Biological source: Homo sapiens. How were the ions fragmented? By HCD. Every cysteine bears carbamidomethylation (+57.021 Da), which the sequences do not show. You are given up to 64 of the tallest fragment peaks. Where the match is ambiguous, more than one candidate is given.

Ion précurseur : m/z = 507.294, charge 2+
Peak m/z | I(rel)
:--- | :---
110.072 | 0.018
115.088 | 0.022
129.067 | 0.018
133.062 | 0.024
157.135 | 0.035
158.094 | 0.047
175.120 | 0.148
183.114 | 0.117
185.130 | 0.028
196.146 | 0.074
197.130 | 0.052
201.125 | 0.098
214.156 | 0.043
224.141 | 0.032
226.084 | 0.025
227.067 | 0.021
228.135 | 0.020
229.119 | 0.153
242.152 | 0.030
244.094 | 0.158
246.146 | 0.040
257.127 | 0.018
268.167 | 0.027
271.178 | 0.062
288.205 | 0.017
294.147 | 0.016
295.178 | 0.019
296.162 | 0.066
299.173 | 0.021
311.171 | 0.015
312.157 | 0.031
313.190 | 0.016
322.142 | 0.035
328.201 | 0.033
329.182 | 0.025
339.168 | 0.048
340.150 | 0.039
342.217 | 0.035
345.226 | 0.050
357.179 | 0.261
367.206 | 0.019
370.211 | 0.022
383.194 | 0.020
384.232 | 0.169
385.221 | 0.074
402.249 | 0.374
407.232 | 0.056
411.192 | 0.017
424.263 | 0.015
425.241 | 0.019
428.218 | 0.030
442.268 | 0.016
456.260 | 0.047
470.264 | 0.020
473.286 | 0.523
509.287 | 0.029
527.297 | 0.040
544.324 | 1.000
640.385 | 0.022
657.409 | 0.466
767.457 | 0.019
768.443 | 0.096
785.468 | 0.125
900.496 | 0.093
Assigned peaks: 129.067 = int(AG) | 157.135 = int(LA-CO) | 158.094 = y1-NH3+ | 175.120 = y1+ | 185.130 = int(LA) | 201.125 = a2+ | 214.156 = int(QL-CO) | 228.135 = int(GGL) | 229.119 = b2+ | 242.152 = int(QL) | 244.094 = int(DQ) | 257.127 = int(AAGG) | 271.178 = y2-NH3+ | 288.205 = y2+ | 299.173 = int(AGGL) | 313.190 = int(QLA) | 328.201 = y3-NH3+ | 329.182 = a3+ | 339.168 = b3-H2O+ | 340.150 = b3-NH3+ | 345.226 = y3+ | 357.179 = b3+ | 385.221 = y4-NH3+ | 402.249 = y4+ | 428.218 = int(DQLA) | 442.268 = a4+ | 456.260 = y5-NH3+ | 470.264 = b4+ | 473.286 = y5+ | 527.297 = y6-NH3+ | 544.324 = y6+ | 640.385 = y7-NH3+ | 657.409 = y7+ | 768.443 = y8-NH3+ | 785.468 = y8+ | 900.496 = y9+
Candidate: LDQLAAGGLR
Conf.: 0.99
Modified residues: none
Formula: C43H76N14O14
Explained intensity: 80%
Source protein: Arylsulfatase A (ARSA, P15289)
Position in protein: 49-58
Protein's organism: Homo sapiens
Neutral mass: 1012.573 Da